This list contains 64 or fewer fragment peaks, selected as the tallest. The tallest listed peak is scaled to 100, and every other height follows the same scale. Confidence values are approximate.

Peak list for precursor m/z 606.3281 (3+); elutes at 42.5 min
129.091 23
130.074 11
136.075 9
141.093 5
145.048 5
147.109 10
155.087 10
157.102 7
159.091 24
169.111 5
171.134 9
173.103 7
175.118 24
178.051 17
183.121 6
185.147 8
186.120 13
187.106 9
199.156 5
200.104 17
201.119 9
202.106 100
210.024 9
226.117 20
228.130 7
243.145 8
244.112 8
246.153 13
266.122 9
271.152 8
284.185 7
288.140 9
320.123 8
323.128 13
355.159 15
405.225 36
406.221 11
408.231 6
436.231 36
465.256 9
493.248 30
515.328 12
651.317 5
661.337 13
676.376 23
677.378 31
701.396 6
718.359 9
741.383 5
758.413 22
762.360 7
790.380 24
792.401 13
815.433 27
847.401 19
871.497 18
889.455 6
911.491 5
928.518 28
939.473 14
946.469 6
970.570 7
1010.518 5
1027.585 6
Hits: {"HQGLPQEVLNE(+57.02)NLLR": "75%", "HQGLPQE(+57.02)VLNENLLR": "10%"}
Protein match: Alpha-S1-casein (CSN1S1, P02662)
Position in protein: 23-37
Protein's organism: Bos taurus
Fragment assignments under the best match:
mz,ion
175.118,y1+
515.328,y4+
701.396,y5+
815.433,y6+
928.518,y7+
1027.585,y8+
266.122,b2+
436.231,b4+
661.337,b6+
790.380,b7+
889.455,b8+
911.491,y7-NH3+
408.231,a4+
355.159,PQE internal

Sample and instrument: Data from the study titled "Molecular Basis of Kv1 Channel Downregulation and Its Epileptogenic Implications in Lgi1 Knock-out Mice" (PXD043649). Sample from Mus musculus. Recorded for this sample: extract: anti-Kv1.2 immunoprecipitate (CHAPS-solubilised). Proteins were digested with trypsin. Recorded on Q Exactive.